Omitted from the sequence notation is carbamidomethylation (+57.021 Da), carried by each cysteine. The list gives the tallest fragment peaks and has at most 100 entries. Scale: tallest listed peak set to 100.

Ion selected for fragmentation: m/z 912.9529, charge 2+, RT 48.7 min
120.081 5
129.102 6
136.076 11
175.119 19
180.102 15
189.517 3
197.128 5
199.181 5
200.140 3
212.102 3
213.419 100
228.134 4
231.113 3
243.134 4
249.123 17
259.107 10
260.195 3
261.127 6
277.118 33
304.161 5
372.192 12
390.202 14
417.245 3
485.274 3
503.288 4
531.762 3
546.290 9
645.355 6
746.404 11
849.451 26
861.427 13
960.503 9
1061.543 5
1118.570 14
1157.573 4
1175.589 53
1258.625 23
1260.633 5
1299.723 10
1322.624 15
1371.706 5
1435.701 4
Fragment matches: 120.081 = F immonium | 175.119 = y1 | 243.134 = EL internal | 249.123 = a2 | 259.107 = b2-H2O | 261.127 = LM[+15.9949] internal | 277.118 = b2 | 304.161 = y2 | 372.192 = b3-H2O | 390.202 = b3 | 417.245 = y3 | 485.274 = b4-H2O | 503.288 = b4 | 546.290 = y4 | 645.355 = y5 | 746.404 = y6 | 861.427 = y7 | 960.503 = y8 | 1061.543 = y9 | 1118.570 = y10 | 1157.573 = y11-H2O | 1175.589 = y11 | 1258.625 = y12-CH4SO | 1322.624 = y12 | 1371.706 = y13-CH4SO | 1435.701 = y13
ID: EFILM[+15.9949]GGTVDTVELER
Certainty: confident
Alternatives: none
Mods: oxidation on M5 | Theoretical neutral mass: 1823.8975 Da | Error: -3.4 ppm | Share of listed intensity explained: 60% | Cleavages seen: 14 of 15

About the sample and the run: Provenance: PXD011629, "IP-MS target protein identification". Sample details: material: SDS-PAGE gel band of immunoprecipitate; treatment: immunoprecipitation with monoclonal antibody; extract: antibody pull-down, in-gel digest. Proteolysis was carried out with trypsin. The experiment used HCD for fragmentation.